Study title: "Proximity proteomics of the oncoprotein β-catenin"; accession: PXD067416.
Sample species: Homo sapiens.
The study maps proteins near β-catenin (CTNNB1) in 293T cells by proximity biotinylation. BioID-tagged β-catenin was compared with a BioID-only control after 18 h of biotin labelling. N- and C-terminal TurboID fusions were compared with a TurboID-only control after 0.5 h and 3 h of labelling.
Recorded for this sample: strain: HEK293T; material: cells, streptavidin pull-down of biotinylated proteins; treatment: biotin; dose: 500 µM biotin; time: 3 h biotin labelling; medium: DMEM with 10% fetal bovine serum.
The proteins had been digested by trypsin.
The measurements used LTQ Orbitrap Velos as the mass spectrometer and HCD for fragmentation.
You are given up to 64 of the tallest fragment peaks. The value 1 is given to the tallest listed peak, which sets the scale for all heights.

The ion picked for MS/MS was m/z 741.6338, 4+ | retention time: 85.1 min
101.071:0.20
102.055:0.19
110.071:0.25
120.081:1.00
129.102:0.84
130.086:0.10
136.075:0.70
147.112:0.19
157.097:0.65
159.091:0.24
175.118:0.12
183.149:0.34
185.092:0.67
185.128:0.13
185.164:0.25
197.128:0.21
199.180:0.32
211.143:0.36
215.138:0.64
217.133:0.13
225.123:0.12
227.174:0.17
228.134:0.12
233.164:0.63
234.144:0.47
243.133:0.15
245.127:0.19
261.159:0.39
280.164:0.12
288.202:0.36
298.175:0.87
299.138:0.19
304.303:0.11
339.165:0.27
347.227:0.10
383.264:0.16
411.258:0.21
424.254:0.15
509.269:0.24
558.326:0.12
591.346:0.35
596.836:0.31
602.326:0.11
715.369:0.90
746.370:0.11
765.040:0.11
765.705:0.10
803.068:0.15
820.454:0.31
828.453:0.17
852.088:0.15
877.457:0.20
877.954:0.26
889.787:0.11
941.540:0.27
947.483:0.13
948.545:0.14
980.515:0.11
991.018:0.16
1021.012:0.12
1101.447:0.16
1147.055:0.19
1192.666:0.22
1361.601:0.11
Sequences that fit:
#1 SPIIFIGTGEHIDDFEPFKTQPFISK (90%)
Chemical formula: C140H207N31O40
Backbone bonds with an ion: 12 of 25
Protein match: Signal recognition particle subunit SRP54 (SRP54, P61011)
Position in protein: 268-293
Protein's organism: Homo sapiens
Order not shown by the fragments: S1-P2, G7-E16, P17-F18, T20-Q21, P22-F23
Fragment annotation: 101.071 [immonium Q], 102.055 [immonium E], 110.071 [immonium H], 120.081 [immonium F], 129.102 [y1-18], 130.086 [y1-17], 147.112 [y1], 157.097 [a2], 183.149 [int(PI-28)], 185.092 [b2], 199.180 [int(II-28)], 211.143 [int(PI)], 217.133 [int(PF-28)], 227.174 [int(II)], 233.164 [int(IF-28)], 234.144 [y2], 245.127 [int(PF)], 261.159 [int(IF)], 280.164 [b3-18], 298.175 [b3], 347.227 [y3], 383.264 [a4], 411.258 [b4], 558.326 [b5], 591.346 [y5], 596.836 [y10^2], 602.326 [int(PFKTQ)], 765.040 [y20^3], 820.454 [y7], 948.545 [y8], 1147.055 [y20^2], 1192.666 [y10]